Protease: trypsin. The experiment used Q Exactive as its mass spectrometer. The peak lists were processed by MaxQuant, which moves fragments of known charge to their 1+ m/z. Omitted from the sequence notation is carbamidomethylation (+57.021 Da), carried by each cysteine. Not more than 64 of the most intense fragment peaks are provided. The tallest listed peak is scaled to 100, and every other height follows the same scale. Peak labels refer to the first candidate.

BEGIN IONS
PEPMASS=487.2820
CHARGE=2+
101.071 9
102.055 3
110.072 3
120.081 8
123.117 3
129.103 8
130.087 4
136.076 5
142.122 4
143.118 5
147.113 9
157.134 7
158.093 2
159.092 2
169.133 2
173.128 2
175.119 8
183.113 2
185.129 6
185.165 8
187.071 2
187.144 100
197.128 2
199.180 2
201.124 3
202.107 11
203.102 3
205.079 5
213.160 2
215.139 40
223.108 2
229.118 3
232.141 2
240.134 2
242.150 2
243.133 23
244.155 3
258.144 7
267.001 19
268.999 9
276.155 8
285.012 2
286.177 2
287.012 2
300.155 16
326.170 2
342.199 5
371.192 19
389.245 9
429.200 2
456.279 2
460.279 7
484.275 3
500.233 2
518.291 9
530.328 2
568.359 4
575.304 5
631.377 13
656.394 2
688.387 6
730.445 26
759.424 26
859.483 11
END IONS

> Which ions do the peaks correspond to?
imm. E	102.055
y1-H2O	129.103
y1-NH3	130.087
y1	147.113
internal LA-CO	157.134
internal LA	185.129
internal DA	187.071
a2	187.144
b2-H2O	197.128
internal ID-CO	201.124
b2	215.139
internal ID	229.118
internal IE	243.133
y2-H2O	258.144
y2	276.155
b3	286.177
internal AID	300.155
internal AIDA	371.192
internal DAIE	429.200
y4	460.279
y5	575.304
y6	688.387
y7	759.424

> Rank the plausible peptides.
TLAIDAIEK, 0.99